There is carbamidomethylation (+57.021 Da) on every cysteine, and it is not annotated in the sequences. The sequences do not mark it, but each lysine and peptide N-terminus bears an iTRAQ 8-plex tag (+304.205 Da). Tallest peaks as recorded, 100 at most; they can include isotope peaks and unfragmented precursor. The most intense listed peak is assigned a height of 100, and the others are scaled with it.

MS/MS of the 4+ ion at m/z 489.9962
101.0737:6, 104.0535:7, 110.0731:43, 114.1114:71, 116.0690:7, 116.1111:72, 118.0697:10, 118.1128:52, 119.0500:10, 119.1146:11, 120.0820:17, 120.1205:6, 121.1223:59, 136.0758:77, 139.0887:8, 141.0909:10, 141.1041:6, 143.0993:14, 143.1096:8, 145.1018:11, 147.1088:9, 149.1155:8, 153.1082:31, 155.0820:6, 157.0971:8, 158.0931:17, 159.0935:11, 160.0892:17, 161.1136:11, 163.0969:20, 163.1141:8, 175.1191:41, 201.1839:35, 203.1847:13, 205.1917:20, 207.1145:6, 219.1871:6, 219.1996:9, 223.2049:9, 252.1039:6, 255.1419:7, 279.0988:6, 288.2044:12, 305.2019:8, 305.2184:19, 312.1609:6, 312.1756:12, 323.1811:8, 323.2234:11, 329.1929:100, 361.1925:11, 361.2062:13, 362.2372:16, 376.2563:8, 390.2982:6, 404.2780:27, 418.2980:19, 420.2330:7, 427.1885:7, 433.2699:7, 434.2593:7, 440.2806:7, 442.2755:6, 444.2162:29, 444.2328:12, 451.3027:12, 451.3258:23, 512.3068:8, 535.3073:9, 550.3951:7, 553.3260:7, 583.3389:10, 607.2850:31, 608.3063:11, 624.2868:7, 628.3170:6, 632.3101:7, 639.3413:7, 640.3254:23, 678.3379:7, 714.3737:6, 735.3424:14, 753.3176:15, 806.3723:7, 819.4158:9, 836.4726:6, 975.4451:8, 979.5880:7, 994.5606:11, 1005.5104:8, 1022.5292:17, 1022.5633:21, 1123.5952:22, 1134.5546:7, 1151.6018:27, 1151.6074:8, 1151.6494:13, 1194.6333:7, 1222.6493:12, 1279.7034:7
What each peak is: y1 = 175.1191, y3 = 329.1929, y4 = 444.2162, y5 = 607.2850, y7 = 735.3424, y8 = 806.3723, b1 = 418.2980, b6 = 1022.5633, b7 = 1151.6018, b8 = 1222.6493, b9^2 = 640.3254, y1-NH3 = 158.0931, y2-NH3 = 255.1419, y4-NH3 = 427.1885, a1 = 390.2982, a6 = 994.5606, Y immonium = 136.0758, tag reporter = 114.1114, tag reporter = 116.1111, tag reporter = 118.1128, tag reporter = 119.1146, tag reporter = 120.1205, tag reporter = 121.1223
Match: IFRDGEEAGAYDGPR
Match probability: 99%
Other candidates: none found
Modified residues: only the fixed ones | Molecular formula: C78[13C]7H129N24[15N]O28 | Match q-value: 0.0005 | From protein: Protein disulfide-isomerase (PDIA3, A0ABI8ACP4) | Measured neutral mass: 1955.956 Da

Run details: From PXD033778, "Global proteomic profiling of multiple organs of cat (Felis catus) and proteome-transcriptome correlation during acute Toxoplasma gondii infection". Taxonomy: Felis catus. The sample: time: 7 days post-infection. The proteins had been digested by trypsin. Instrument: TripleTOF 5600.